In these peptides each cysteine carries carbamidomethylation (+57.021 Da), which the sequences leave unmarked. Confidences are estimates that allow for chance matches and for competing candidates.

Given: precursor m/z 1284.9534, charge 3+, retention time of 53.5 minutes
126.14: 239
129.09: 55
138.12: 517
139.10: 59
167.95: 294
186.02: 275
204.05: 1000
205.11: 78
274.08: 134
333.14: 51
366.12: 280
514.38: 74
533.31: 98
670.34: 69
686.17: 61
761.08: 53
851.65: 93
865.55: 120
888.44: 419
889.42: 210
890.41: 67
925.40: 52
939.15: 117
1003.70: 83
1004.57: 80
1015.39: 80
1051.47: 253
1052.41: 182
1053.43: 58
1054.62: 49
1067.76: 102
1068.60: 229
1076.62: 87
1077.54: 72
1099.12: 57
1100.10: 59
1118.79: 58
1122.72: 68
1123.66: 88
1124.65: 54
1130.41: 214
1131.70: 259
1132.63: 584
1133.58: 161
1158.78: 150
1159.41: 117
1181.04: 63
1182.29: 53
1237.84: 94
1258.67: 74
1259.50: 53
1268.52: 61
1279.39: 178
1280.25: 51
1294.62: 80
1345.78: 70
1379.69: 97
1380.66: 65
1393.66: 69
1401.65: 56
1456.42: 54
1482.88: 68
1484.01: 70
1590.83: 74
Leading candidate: RYGHGVSEEDKGFGPIFEEQPINTIYPEESLEGK at M+1
P(correct): 60%
Also possible: RYGHGVSEEDKGFGPIFEEQ[Deamidated]PINTIYPEESLEGK (15%); RYGHGVSEEDKGFGPIFEEQPIN[Deamidated]TIYPEESLEGK (5%)
Precursor neutral mass: 3851.838 Da (M+1 peak)
Fragment ions for the first candidate:
126.14: 239 [?]
129.09: 55 [?]
138.12: 517 [?]
139.10: 59 [?]
167.95: 294 [?]
186.02: 275 [?]
204.05: 1000 [y2]
205.11: 78 [?]
274.08: 134 [?]
333.14: 51 [y3]
366.12: 280 [?]
514.38: 74 [b4]
533.31: 98 [y5]
670.34: 69 [b6]
686.17: 61 [?]
761.08: 53 [?]
851.65: 93 [?]
865.55: 120 [b16++]
888.44: 419 [y8]
889.42: 210 [y8 13C]
890.41: 67 [?]
925.40: 52 [?]
939.15: 117 [b17++]
1003.70: 83 [b18++]
1004.57: 80 [?]
1015.39: 80 [b9]
1051.47: 253 [y9]
1052.41: 182 [y9 13C]
1053.43: 58 [?]
1054.62: 49 [?]
1067.76: 102 [b19++]
1068.60: 229 [?]
1076.62: 87 [?]
1077.54: 72 [?]
1099.12: 57 [?]
1100.10: 59 [?]
1118.79: 58 [y19++]
1122.72: 68 [?]
1123.66: 88 [?]
1124.65: 54 [?]
1130.41: 214 [b10]
1131.70: 259 [?]
1132.63: 584 [?]
1133.58: 161 [?]
1158.78: 150 [?]
1159.41: 117 [y31+++]
1181.04: 63 [b21++]
1182.29: 53 [?]
1237.84: 94 [?]
1258.67: 74 [b11]
1259.50: 53 [b11 13C]
1268.52: 61 [?]
1279.39: 178 [?]
1280.25: 51 [?]
1294.62: 80 [?]
1345.78: 70 [?]
1379.69: 97 [y12]
1380.66: 65 [y12 13C]
1393.66: 69 [?]
1401.65: 56 [b25++]
1456.42: 54 [?]
1482.88: 68 [b26++]
1484.01: 70 [y26++]
1590.83: 74 [?]

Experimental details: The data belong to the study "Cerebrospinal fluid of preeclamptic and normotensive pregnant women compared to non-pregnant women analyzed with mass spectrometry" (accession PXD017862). Species: Homo sapiens. The sample: material: cerebrospinal fluid; clinical group: non-pregnant. Enzyme used for proteolysis: trypsin. Recorded with HCD fragmentation (instrument: Orbitrap Fusion Lumos). Fragment m/z values are accurate only to about 0.5.